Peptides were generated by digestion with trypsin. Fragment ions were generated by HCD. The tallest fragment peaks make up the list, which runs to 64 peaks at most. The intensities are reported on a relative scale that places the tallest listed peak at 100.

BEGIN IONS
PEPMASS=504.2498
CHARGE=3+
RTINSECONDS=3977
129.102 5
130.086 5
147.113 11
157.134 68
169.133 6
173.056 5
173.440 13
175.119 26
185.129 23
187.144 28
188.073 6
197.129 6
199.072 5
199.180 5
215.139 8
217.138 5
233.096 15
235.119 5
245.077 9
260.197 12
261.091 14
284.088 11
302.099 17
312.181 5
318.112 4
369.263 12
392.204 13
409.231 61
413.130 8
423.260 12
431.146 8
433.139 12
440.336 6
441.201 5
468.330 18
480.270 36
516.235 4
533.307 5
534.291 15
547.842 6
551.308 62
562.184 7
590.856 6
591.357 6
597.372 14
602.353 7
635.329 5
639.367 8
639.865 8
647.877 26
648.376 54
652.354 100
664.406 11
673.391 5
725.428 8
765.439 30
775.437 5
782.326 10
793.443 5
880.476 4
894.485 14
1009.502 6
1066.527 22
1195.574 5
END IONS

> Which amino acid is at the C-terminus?
R (arginine).

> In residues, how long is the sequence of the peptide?
Residue count: 14.

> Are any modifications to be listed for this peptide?
No modifications to list.

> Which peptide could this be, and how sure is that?
- ALMEGDEITAAPHR (confident)

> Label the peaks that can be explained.
* 652.354 = y6
* 157.134 = a2
* 551.308 = y5
* 409.231 = y3
* 480.270 = y4
* 765.439 = y7
* 187.144 = internal IT-CO
* 175.119 = y1
* 185.129 = b2
* 1066.527 = y10
* 302.099 = internal EGD
* 233.096 = internal ME-CO
* 261.091 = internal ME
* 894.485 = y8
* 392.204 = y3-NH3
* 433.139 = internal MEGD
* 284.088 = internal EGD-H2O
* 245.077 = internal DE
* 215.139 = internal IT
* 1009.502 = y9
* 197.129 = internal IT-H2O
* 173.056 = internal GD
* 1195.574 = y11
* 235.119 = internal PH
* 312.181 = y2
* 635.329 = y6-NH3
* 318.112 = internal MEG

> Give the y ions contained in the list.
y1, y2, y3, y4, y5, y6, y7, y8, y9, y10 and y11.